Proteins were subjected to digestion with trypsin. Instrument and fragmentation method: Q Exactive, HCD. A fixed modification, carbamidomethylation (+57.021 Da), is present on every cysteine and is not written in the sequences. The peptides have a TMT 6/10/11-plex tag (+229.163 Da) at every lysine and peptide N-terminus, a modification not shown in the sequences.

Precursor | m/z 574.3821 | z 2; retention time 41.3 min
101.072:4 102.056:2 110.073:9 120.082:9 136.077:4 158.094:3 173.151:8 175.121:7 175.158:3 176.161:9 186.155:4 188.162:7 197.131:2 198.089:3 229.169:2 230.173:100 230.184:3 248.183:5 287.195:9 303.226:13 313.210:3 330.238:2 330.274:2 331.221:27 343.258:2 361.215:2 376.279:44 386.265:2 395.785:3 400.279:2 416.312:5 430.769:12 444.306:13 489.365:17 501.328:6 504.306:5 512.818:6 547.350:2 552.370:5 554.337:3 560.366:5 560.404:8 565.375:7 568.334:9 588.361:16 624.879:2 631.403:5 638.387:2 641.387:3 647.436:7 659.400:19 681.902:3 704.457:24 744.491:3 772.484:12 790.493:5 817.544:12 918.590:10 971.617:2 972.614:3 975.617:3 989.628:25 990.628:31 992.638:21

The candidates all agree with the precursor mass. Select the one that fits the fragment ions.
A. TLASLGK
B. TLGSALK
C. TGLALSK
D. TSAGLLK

TLGSALK, labeled B.

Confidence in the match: 0.99
Peak labels:
ion	m/z
whole tag	230.173
y1	376.279
b1	331.221
y5	704.457
b5	659.400
y2	489.365
b4	588.361
b2	444.306
a1	303.226
y6	817.544
b6	772.484
y3	560.404
y4	647.436
prec-H2O²⁺	565.375
b3	501.328
a5	631.403
a4	560.366
a2	416.312
a6	744.491
b5-H2O	641.387